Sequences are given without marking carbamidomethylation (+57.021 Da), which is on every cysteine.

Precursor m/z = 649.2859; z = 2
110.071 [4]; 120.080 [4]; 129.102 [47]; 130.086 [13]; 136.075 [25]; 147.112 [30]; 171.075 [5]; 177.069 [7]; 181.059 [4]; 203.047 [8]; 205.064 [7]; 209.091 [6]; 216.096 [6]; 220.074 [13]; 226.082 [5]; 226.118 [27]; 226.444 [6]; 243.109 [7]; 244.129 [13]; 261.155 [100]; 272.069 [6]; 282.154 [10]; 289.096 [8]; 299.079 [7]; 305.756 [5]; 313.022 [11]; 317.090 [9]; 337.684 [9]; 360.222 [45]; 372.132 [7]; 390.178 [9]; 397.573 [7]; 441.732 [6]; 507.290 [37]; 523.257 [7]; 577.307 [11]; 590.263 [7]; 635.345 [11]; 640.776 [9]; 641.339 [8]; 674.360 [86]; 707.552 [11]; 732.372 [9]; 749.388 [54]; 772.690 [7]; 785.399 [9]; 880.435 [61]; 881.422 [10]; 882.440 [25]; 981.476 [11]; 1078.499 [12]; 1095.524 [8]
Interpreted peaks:
  147.112 y1
  261.155 y2
  360.222 y3
  507.290 y4
  635.345 y5
  749.388 y6
  880.435 y7
  981.476 y8
  1095.524 y9
  203.047 b1
  317.090 b2
  129.102 y1-H2O
  130.086 y1-NH3
  244.129 y2-NH3
  732.372 y6-NH3
  1078.499 y9-NH3
  299.079 b2-H2O
  289.096 a2
  640.776 precursor-NH3++
  216.096 int. NT
  243.109 int. NQ
  390.178 int. NQF
  120.080 imm F
Sequence: (+42.01)-CNTMNQFVNK
Assignment confidence: very strong, 99%
Runners-up: -
PTMs: acetylation on the N-terminus
Formula: C53H84N16O18S2
Calculated mass: 1296.5591 Da
Explained intensity: 60%
Cleavages seen: 9 of 9
Organism: Homo sapiens
Measured neutral mass: 1296.557 Da
Residues whose order the peaks leave open: none

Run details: The analysed material came from Homo sapiens. Fragmentation mode: HCD.